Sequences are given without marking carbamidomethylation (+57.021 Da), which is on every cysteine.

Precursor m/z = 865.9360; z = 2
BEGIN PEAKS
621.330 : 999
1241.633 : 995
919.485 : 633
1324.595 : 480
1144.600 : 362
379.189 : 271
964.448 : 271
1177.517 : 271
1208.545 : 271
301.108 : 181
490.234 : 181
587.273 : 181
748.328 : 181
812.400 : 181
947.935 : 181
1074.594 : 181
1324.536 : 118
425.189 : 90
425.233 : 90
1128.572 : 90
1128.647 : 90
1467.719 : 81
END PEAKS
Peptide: FVDQPPQPSISSVSSR, 60%
Observed mass: 1729.857 Da
Peak assignments:
ion	m/z
b4	490.23
b5	587.27
y12^2+	621.33
b7	812.40
y9	919.49
y11	1144.60
y12	1241.63
y14-NH3	1467.72

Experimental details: Sample conditions: organism: Schwanniomyces etchellsii; strain: CECT 11406; material: yeast cells. Peptides were produced with trypsin as the protease. For these measurements the instrument was TripleTOF 6600+.